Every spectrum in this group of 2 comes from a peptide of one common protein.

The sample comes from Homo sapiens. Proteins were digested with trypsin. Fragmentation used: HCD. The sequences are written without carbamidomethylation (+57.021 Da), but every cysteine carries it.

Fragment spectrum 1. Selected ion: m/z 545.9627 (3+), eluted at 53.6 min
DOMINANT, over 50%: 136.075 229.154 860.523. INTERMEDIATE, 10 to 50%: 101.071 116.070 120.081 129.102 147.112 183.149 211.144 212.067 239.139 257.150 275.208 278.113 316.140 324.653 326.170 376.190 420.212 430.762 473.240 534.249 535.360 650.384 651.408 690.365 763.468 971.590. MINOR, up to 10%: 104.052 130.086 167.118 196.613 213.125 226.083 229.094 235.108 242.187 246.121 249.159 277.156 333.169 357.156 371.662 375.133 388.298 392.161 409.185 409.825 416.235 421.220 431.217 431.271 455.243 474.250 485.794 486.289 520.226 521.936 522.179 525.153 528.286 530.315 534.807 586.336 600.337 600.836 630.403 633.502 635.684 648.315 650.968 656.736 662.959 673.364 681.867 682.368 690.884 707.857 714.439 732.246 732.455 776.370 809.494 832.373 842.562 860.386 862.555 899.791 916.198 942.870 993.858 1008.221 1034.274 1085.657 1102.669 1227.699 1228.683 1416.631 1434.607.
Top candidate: (ac)-TLYNNQPIDFLKK, probability 0.99
Ion assignments: 101.071 -> Imm-Q; 116.070 -> a1; 120.081 -> Imm-F; 129.102 -> y1-H2O; 130.086 -> y1-NH3; 136.075 -> Imm-Y; 147.112 -> y1; 183.149 -> internal PI-CO; 211.144 -> internal PI; 229.094 -> internal NN; 229.154 -> a2; 239.139 -> b2-H2O; 242.187 -> internal LK; 249.159 -> internal LY-CO; 257.150 -> b2; 275.208 -> y2; 277.156 -> internal LY; 278.113 -> internal YN; 326.170 -> internal PID; 388.298 -> y3; 420.212 -> b3; 430.762 -> y7²⁺; 473.240 -> internal PIDF; 485.794 -> y8-H2O²⁺; 486.289 -> y8-NH3²⁺; 534.249 -> b4; 535.360 -> y4; 650.384 -> y5; 681.867 -> y11-NH3²⁺; 682.368 -> y11-NH3²⁺ iso1; 690.365 -> y11²⁺; 763.468 -> y6; 776.370 -> b6; 860.523 -> y7

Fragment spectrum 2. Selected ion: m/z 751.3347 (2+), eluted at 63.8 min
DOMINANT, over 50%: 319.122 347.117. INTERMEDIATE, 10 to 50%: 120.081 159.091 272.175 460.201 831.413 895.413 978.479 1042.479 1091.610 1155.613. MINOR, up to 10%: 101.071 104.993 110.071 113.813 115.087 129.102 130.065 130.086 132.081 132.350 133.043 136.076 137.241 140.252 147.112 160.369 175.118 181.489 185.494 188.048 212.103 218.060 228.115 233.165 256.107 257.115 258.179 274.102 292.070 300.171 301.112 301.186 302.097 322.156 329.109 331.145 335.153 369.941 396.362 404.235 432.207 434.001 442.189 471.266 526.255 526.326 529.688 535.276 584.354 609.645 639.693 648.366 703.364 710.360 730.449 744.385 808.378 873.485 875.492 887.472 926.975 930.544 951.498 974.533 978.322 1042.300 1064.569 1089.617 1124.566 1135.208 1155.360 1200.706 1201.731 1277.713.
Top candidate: CWIFSCLNVM(ox)R, probability 0.99
Ion assignments: 120.081 -> Imm-F; 133.043 -> a1; 159.091 -> Imm-W; 175.118 -> y1; 272.175 -> internal WI-CO; 300.171 -> internal WI; 319.122 -> a2; 322.156 -> y2; 329.109 -> b2-H2O; 347.117 -> b2; 432.207 -> a3; 442.189 -> b3-H2O; 460.201 -> b3; 471.266 -> y4-CH4SO; 584.354 -> y5-CH4SO; 744.385 -> y6-CH4SO; 808.378 -> y6; 831.413 -> y7-CH4SO; 895.413 -> y7; 978.479 -> y8-CH4SO; 1042.479 -> y8

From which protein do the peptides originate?
Bleomycin hydrolase (BLMH, Q13867).

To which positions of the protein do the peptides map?
CWIFSCLNVMR (73-83), TLYNNQPIDFLKK (298-310).

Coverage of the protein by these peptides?
They cover 24 of 455 residues (5%).